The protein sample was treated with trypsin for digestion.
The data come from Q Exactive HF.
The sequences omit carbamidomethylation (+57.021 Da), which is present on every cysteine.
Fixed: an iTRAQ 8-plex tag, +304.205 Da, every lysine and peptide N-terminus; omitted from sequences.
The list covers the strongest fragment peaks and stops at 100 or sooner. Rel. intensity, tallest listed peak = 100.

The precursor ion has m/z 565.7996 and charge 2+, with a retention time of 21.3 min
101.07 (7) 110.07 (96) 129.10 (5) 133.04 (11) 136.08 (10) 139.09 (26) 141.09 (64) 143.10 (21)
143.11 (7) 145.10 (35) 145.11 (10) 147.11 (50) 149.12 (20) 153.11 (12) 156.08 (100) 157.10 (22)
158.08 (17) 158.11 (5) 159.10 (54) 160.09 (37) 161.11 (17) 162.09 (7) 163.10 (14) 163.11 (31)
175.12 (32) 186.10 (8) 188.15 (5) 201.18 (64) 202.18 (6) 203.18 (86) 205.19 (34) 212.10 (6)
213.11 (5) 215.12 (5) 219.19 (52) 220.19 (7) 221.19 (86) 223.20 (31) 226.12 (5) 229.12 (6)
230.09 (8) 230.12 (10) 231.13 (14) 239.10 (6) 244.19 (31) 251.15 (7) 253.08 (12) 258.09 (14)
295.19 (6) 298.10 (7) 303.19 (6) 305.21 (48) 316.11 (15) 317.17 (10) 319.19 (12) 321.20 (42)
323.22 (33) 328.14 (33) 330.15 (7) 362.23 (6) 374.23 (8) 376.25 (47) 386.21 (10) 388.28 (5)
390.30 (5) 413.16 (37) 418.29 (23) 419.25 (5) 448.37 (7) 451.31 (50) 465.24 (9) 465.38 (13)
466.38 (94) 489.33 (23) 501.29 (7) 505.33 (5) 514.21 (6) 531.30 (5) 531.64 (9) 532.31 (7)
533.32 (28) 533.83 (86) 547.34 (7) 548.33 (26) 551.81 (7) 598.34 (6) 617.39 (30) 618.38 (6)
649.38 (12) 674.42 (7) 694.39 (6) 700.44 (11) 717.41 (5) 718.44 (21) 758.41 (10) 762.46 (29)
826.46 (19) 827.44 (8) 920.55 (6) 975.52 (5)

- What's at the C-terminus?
  H, histidine.

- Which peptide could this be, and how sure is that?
  AIQTPCH
Est. probability: 0.98
Alternatives: nothing close

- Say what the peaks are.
  156.08	y1
110.07	imm. H
376.25	b1
413.16	y3
617.39	b3
489.33	b2
718.44	b4
316.11	y2
700.44	b4-H2O
133.04	imm. C(cam)
101.07	imm. Q
298.10	y2-H2O
514.21	y4
975.52	b6

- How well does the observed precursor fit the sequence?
  A theoretical m/z of 565.8001 puts the error at -0.9 ppm.

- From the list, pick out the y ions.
  y1, y2, y3 and y4.